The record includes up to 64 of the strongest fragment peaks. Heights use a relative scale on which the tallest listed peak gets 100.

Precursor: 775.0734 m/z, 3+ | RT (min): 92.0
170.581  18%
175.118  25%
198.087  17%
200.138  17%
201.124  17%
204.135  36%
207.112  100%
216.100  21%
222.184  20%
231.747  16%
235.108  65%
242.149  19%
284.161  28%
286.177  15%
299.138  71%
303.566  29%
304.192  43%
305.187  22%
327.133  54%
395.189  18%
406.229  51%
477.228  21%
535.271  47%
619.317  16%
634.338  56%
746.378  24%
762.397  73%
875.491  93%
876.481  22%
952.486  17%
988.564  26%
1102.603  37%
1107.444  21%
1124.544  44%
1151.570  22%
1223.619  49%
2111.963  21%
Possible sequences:
1. SFLESLTVNTENLLQVETTGK, 0.99
Modified residues: none; Calculated mass: 2322.1955 Da; Precursor error: +1.2 ppm; Explained intensity: 51%; Cleavages seen: 11 of 20; From protein: Phenazine biosynthesis-like domain-containing protein (PBLD, Q2HJF4); Position in protein: 172-192; Taxon: Bos taurus; Precursor neutral mass: 2322.198 Da
Assignments: a2 207.112; y8 875.491; y7 762.397; b2 235.108; y6 634.338; y4 406.229; y5 535.271; y10 1102.603; y2 204.135; y9 988.564; y3 305.187; b4 477.228; int LQ 242.149; int SL 201.124

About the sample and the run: The origin of the sample is Bos taurus. Recorded for this sample: strain: German Holstein; material: kidney cortex and medulla; medium: total mixed ration, 15% crude protein. The peptides come from proteins digested with trypsin. Acquisition instrument: Q Exactive HF.